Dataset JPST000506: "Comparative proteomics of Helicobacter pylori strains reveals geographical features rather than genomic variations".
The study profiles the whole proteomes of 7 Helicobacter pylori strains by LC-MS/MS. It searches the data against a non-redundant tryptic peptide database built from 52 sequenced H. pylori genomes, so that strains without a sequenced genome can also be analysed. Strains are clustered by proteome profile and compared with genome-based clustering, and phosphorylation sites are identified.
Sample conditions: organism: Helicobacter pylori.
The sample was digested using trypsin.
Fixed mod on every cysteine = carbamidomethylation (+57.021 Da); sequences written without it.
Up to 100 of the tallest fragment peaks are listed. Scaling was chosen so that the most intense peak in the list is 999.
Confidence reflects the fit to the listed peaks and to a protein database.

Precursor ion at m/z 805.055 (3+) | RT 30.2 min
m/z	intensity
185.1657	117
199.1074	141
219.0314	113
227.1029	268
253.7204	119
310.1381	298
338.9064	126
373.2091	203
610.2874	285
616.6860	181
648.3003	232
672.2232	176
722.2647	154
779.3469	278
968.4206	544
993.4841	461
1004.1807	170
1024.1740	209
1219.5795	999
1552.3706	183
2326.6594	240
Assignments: 373.21 -> y3, 648.30 -> y6, 779.35 -> y7, 993.48 -> y9, 1219.58 -> y11, 610.29 -> y11++, 968.42 -> b8, 185.17 -> a2, 199.11 -> int(PE-CO), 227.10 -> int(PE)
Matches:
1. VLCDFDAFLLPETLMSGMPEK (good, 90%)
Mods: only the fixed ones
Monoisotopic mass: 2412.1415 Da
Cleavages seen: 6 of 20
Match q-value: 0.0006
Protein match: Uncharacterized protein (F7218_05970, A0A7K1P129)
Position in protein: 70-90
Taxon: Helicobacter pylori
Neutral mass: 2412.143 Da
Order not shown by the fragments: V1-F8, P11-E12, T13-L14, S16-M18, P19-K21